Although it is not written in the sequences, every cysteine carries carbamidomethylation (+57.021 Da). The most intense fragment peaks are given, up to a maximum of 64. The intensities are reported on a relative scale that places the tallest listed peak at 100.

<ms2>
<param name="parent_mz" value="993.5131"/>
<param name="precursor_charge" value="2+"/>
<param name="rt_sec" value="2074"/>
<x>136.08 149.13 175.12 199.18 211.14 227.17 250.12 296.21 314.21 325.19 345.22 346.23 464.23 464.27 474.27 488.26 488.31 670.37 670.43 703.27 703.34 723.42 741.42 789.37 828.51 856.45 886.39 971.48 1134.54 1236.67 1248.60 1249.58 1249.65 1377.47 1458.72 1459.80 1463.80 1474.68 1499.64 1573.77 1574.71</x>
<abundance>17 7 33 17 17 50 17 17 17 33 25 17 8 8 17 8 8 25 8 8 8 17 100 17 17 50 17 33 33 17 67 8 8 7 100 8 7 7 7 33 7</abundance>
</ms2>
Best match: LLSVDPLNYDDAPVEGIR (high, 99%)
PTMs: none; Elemental formula: C88H140N22O30; Calculated monoisotopic mass: 1985.0106 Da; Bonds covered: 12 of 17; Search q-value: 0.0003; Protein: LOW QUALITY PROTEIN: 5-oxoprolinase (LOC101508374, A0A1S2YI71); Position in protein: 37-54; Organism: Cicer arietinum; Stretches of unproven order: P6-L7, A12-V14, G16-I17
Annotation:
m/z 175.12: y1
m/z 345.22: y3
m/z 474.27: y4
m/z 741.42: y7
m/z 856.45: y8
m/z 971.48: y9
m/z 1134.54: y10
m/z 1248.60: y11
m/z 1458.72: y13
m/z 1573.77: y14
m/z 227.17: b2
m/z 314.21: b3
m/z 723.42: y7-H2O
m/z 199.18: a2
m/z 325.19: internal PLN
m/z 136.08: Imm-Y

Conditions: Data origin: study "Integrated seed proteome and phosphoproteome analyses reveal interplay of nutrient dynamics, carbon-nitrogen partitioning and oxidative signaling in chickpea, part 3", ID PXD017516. organism=Cicer arietinum. Phenol extraction with methanolic ammonium acetate precipitation, TFE-based in-solution trypsin digestion, TiO2 phosphopeptide enrichment; LC-MS/MS on TripleTOF 6600. Protease used: trypsin. Spectra were acquired on TripleTOF 6600.